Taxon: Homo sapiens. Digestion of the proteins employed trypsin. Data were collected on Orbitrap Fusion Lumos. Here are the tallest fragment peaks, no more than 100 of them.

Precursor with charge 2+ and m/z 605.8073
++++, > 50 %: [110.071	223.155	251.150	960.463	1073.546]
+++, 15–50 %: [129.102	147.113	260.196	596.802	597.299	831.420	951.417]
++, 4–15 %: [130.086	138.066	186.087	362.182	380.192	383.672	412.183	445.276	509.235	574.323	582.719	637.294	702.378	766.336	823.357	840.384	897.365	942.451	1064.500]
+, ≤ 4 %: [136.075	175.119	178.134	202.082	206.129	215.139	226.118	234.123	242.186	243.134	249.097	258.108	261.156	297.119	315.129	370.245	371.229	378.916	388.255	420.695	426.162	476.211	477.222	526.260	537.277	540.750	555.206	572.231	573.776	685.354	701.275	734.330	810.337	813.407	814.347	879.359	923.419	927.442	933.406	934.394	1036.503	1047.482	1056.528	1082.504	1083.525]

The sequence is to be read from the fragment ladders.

Since the precursor at m/z 605.8073 has charge 2+, its neutral mass is 1209.600 Da.

Reading from the C-terminal end, the y series starts at water plus a proton (19.018):
y1 147.113: +128.095 = K
y2 260.196: +113.083 = L/I
y3 388.255: +128.059 = Q
y4 445.276: +57.021 = G
y5 574.323: +129.047 = E
y6 702.378: +128.055 = Q
y7 831.420: +129.042 = E
y8 960.463: +129.043 = E
y9 1073.546: +113.083 = L/I
How far from the last y ion to MH+? 137.06 = H

b series from the N-terminal end, starting value H+ (1.007):
b2 251.150: +250.143 = a gap, perhaps H + L/I
b3 380.192: +129.042 = E
b4 509.235: +129.043 = E
b5 637.294: +128.059 = Q
b6 766.336: +129.042 = E
b7 823.357: +57.021 = G
b8 951.417: +128.060 = Q
b9 1064.500: +113.083 = L/I
From the final b ion to the full peptide (MH+, water subtracted): 128.10 = K

Matched to HLEEQEGQLK, 1209.599 Da calc. The masses do not tell L from I, so that choice is not read from the ladders.

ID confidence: very strong
Assigned peaks:
imm H 110.071
y1-H2O 129.102
y1-NH3 130.086
y1 147.113
int(GQ) 186.087
int(LE-CO) 215.139
a2 223.155
y2-H2O 242.186
int(LE) 243.134
b2 251.150
int(EQ) 258.108
y2 260.196
int(QEG-H2O) 297.119
int(QEG) 315.129
b3-H2O 362.182
y3-H2O 370.245
y3-NH3 371.229
b3 380.192
b6++ 383.672
y3 388.255
b7++ 412.183
y4 445.276
b8++ 476.211
b4 509.235
y9++ 537.277
y5 574.323
parent-H2O++ 596.802
parent-NH3++ 597.299
b5 637.294
y6-NH3 685.354
y6 702.378
b6 766.336
y7-H2O 813.407
b7 823.357
y7 831.420
a8 923.419
b8-H2O 933.406
b8-NH3 934.394
y8-H2O 942.451
b8 951.417
y8 960.463
a9 1036.503
b9-NH3 1047.482
y9-NH3 1056.528
b9 1064.500
y9 1073.546